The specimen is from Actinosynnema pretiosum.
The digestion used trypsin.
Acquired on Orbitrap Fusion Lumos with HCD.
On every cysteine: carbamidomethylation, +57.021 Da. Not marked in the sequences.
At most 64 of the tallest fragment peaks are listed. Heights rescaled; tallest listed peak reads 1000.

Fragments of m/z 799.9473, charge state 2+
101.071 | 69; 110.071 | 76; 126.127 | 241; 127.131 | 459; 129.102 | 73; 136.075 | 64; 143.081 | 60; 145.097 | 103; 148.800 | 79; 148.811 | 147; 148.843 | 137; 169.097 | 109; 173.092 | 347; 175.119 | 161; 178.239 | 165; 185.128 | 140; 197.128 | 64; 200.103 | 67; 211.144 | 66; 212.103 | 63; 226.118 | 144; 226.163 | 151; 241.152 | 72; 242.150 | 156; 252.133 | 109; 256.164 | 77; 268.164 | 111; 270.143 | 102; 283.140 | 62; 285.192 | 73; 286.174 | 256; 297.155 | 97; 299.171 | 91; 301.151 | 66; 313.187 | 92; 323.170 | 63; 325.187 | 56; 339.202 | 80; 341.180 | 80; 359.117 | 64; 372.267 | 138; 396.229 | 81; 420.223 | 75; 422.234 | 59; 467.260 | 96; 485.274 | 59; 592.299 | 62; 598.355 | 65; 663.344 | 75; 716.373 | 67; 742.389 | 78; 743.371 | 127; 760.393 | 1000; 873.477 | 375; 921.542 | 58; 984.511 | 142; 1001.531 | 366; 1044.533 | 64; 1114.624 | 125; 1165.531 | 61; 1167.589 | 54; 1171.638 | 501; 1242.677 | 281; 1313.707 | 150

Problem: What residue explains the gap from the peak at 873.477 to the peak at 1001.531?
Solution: They sit 128.054 apart, and that matches glutamine (Q) (residue mass 128.059).

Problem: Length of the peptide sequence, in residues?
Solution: 17 residues in total.

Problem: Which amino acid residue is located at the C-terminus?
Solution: It is arginine (R).

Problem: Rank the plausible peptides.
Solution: {"TALAAGLQLPATASTGR": "99%"}

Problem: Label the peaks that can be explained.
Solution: y8 760.393; y12 1171.638; y9 873.477; y10 1001.531; b2 173.092; y13 1242.677; b3 286.174; y1 175.119; internal-LQ 242.150; y14 1313.707; y10-NH3 984.511; internal-AL 185.128; y8-NH3 743.371; y11 1114.624; b3-H2O 268.164; internal-PA 169.097; internal-PAT-H2O 252.133; a2 145.097; internal-PAT 270.143; b6-H2O 467.260; internal-LAAG 313.187; internal-GLQ 299.171; b4-H2O 339.202; internal-PATA 341.180; y8-H2O 742.389; internal-ALA 256.164; y4 420.223; y7 663.344; imm. Q 101.071; internal-AAG 200.103; internal-LP 211.144; b7 598.355; y6 592.299; internal-AA 143.081; b6 485.274

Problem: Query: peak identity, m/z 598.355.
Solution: It is b7 at m/z 598.355: the first 7 residues (TALAAGL), charge 1+.

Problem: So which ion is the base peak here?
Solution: You are looking at y8 at m/z 760.393, which corresponds to the last 8 residues (PATASTGR), charge 1+.

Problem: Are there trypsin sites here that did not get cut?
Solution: Zero missed sites.